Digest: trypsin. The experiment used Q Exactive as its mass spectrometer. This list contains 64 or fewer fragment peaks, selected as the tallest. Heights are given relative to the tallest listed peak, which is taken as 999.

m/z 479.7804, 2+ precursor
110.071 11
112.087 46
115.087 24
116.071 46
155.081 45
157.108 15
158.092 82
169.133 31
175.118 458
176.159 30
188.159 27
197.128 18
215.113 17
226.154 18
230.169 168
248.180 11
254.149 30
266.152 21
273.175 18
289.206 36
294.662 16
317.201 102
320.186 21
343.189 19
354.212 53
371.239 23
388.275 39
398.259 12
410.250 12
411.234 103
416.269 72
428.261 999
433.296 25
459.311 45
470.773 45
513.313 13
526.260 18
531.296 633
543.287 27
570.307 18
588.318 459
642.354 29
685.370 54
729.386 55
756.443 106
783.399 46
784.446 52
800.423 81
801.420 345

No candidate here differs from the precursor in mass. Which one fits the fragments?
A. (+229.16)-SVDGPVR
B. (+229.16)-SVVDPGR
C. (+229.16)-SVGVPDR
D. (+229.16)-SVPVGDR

Answer A: (+229.16)-SVDGPVR. Match counts for b and y ions: 11 for A, 6 for B, 6 for C and 7 for D.

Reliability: 0.99
Peak identities:
- R-NH3 immonium, 112.087
- internal GP, 155.081
- y1-H2O, 157.108
- y1-NH3, 158.092
- internal PV-CO, 169.133
- y1, 175.118
- internal PV, 197.128
- cleaved tag, 230.169
- internal GPV, 254.149
- a1, 289.206
- b1, 317.201
- y3-NH3, 354.212
- y3, 371.239
- a2, 388.275
- b2-H2O, 398.259
- y4-H2O, 410.250
- y4-NH3, 411.234
- b2, 416.269
- y4, 428.261
- parent-H2O 2+, 470.773
- y5-NH3, 526.260
- b3, 531.296
- y5, 543.287
- b4-H2O, 570.307
- b4, 588.318
- y6, 642.354
- b5, 685.370
- a6, 756.443
- b6, 784.446